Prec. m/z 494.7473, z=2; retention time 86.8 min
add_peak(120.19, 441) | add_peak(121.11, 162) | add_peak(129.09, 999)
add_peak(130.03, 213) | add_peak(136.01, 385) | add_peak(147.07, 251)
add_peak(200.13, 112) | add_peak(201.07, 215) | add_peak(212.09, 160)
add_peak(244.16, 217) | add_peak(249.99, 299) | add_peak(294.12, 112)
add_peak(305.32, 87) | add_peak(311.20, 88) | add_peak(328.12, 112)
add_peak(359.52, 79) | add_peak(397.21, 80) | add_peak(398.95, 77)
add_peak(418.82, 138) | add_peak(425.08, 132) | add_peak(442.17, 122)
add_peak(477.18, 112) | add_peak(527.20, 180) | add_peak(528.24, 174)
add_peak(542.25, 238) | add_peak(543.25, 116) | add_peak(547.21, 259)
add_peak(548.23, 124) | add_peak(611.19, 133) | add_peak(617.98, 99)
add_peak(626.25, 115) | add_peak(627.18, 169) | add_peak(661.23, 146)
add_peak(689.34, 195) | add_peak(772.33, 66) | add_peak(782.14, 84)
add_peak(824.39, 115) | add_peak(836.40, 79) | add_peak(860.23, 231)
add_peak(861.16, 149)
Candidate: KAQNPAECK (very high)
Molecular formula: C40H69N13O14S; Theoretical neutral mass: 987.4808 Da; Error: -0.7 ppm; Order taken from the database: P5-E7
Peak identities:
add_peak(120.19, 441) ? | add_peak(121.11, 162) ? | add_peak(129.09, 999) y1-H2O
add_peak(130.03, 213) ? | add_peak(136.01, 385) ? | add_peak(147.07, 251) y1
add_peak(200.13, 112) b2 | add_peak(201.07, 215) ? | add_peak(212.09, 160) ?
add_peak(244.16, 217) ? | add_peak(249.99, 299) y2 | add_peak(294.12, 112) ?
add_peak(305.32, 87) ? | add_peak(311.20, 88) b3-NH3 | add_peak(328.12, 112) b3
add_peak(359.52, 79) ? | add_peak(397.21, 80) ? | add_peak(398.95, 77) ?
add_peak(418.82, 138) ? | add_peak(425.08, 132) b4-NH3 | add_peak(442.17, 122) b4
add_peak(477.18, 112) ? | add_peak(527.20, 180) ? | add_peak(528.24, 174) ?
add_peak(542.25, 238) ? | add_peak(543.25, 116) ? | add_peak(547.21, 259) y5
add_peak(548.23, 124) y5 iso1 | add_peak(611.19, 133) ? | add_peak(617.98, 99) ?
add_peak(626.25, 115) ? | add_peak(627.18, 169) ? | add_peak(661.23, 146) y6
add_peak(689.34, 195) ? | add_peak(772.33, 66) y7-NH3 | add_peak(782.14, 84) ?
add_peak(824.39, 115) b8-H2O | add_peak(836.40, 79) ? | add_peak(860.23, 231) y8
add_peak(861.16, 149) y8 iso1

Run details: organism=Xenopus laevis. Experimental condition: material: egg extract; extract: biotinylated H3.3 N-terminal tail peptide pull-down, streptavidin beads. The proteins were cleaved with trypsin. MS/MS on Orbitrap Fusion, fragmentation by HCD. Fragment masses are of low resolution, good to about 0.5 m/z.